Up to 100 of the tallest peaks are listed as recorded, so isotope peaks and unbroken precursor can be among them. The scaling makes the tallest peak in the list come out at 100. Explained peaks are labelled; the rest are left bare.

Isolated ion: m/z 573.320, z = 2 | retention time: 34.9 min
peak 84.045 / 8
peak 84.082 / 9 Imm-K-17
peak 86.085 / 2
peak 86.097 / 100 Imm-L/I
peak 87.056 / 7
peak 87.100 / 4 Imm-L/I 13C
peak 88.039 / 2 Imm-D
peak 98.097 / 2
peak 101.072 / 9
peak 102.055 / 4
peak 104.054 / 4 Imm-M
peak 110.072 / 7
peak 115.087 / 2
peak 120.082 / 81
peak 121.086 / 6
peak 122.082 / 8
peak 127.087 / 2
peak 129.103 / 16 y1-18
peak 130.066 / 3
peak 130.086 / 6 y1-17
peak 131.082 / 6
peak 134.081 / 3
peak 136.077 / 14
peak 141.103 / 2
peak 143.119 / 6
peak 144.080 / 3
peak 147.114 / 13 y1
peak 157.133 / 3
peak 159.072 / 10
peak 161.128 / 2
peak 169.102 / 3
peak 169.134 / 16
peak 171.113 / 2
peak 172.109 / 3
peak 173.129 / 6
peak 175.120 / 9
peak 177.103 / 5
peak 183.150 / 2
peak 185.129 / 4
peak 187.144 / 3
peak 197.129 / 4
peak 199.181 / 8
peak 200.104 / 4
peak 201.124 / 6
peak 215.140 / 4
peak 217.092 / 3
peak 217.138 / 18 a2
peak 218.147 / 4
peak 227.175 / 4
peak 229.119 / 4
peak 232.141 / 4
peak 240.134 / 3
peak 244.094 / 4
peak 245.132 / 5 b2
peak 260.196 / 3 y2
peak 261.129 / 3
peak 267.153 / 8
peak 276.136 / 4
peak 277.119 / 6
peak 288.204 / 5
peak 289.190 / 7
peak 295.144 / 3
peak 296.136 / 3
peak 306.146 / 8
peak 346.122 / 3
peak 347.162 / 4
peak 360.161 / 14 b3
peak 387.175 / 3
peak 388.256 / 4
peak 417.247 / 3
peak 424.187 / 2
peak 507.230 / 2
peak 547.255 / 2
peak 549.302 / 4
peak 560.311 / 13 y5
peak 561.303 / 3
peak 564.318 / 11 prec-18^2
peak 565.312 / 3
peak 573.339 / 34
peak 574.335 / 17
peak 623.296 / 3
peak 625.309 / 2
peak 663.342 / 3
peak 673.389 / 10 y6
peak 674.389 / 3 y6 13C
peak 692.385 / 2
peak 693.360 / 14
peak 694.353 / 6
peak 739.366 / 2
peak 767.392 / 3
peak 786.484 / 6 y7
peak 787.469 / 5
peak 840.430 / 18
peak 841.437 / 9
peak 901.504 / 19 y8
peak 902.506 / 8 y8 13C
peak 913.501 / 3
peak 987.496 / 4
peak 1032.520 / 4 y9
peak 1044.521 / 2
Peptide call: LMDLLGE[+57.0215]GLK
Assignment confidence: 70%
Alternatives: other (30%)

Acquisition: The sample analysed here came from Homo sapiens. Conditions of this sample: material: kidney biopsy, formalin-fixed paraffin-embedded; clinical group: focal segmental glomerulosclerosis (children). Digested with trypsin. The peptide ions were fragmented by HCD; the mass spectrometer was Q Exactive HF.